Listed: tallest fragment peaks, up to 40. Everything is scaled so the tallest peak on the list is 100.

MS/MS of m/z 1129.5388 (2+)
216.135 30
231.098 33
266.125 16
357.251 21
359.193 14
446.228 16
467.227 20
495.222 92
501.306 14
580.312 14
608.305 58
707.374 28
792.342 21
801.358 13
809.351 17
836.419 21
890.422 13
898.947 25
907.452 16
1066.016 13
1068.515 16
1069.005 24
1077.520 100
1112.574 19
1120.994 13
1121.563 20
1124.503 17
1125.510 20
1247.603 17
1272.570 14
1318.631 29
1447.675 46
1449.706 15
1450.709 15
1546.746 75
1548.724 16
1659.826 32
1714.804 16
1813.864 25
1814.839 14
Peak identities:
- 231.098: y2 +PD
- 359.193: y3 +K
- 446.228: y4 +S
- 1449.706: y13
- 266.125: b3 +GAH
- 809.351: b9
- 1124.503: b12 +SLD
- 792.342: b9-NH3
- 1125.510: b12 M+1
- 1450.709: y13 M+1
Potential peptides:
  GAHGEGNSVSLDFQNSLVSKPD (prob. 85%)
PTMs: none
Precursor error: +0.9 ppm
Matched intensity: 18%
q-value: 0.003
Source protein: Tight junction protein 1 (TJP1, Q07157)
Location: 1453-1474
Taxon: Homo sapiens

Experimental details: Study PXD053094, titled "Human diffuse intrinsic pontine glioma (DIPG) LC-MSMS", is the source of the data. The sample derives from Homo sapiens. The study examines how H3.3K27M oncohistones drive CREB5/ID1 expression to sustain stem-like states in diffuse intrinsic pontine glioma cells, and how CREB5 cooperates with BRG1. Flag-tag immunoprecipitation coupled with mass spectrometry was used to identify interaction partners of a Flag-tagged bait, compared with an empty-vector control. Experimental condition: material: anti-Flag immunoprecipitate from whole-cell lysate; extract: Flag affinity pull-down, SDS-PAGE gel bands. Digest: trypsin. Fragment spectra were generated by HCD and measured on Q Exactive HF.